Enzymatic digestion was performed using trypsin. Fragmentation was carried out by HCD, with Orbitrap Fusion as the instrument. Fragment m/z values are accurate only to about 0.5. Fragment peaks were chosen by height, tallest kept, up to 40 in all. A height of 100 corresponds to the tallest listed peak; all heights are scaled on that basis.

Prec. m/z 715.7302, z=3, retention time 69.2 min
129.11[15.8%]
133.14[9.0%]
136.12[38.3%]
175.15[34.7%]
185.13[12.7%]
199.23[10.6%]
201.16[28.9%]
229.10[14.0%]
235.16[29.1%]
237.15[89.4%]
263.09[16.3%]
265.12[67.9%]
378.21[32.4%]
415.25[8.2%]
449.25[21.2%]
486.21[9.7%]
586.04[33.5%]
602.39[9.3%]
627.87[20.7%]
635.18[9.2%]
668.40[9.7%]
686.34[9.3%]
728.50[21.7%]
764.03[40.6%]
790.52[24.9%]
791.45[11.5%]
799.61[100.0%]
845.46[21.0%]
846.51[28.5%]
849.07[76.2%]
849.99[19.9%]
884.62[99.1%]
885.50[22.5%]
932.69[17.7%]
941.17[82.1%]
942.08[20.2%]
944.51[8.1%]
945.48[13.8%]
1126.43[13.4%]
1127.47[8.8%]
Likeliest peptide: TYLAVAAAVDALERQEIRR (very likely)
Modifications: none; Formula: C93H157N29O29; Calculated mass: 2144.1702 Da; Precursor error: -0.7 ppm; Matched intensity: 69%; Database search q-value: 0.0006; Order taken from the database: T1-Y2, A8-D10, A11-R18
Fragment ions: b2++ = 133.14, imm(Y) = 136.12, y1 = 175.15, a2 = 237.15, b2 = 265.12, b3 = 378.21, b4 = 449.25, y12+++ = 486.21, y9++ = 586.04, y17+++ = 627.87, y12++ = 728.50, y13++ = 764.03, y14-H2O++ = 790.52, y14++ = 799.61, y15++ = 849.07, y16++ = 884.62, y17++ = 941.17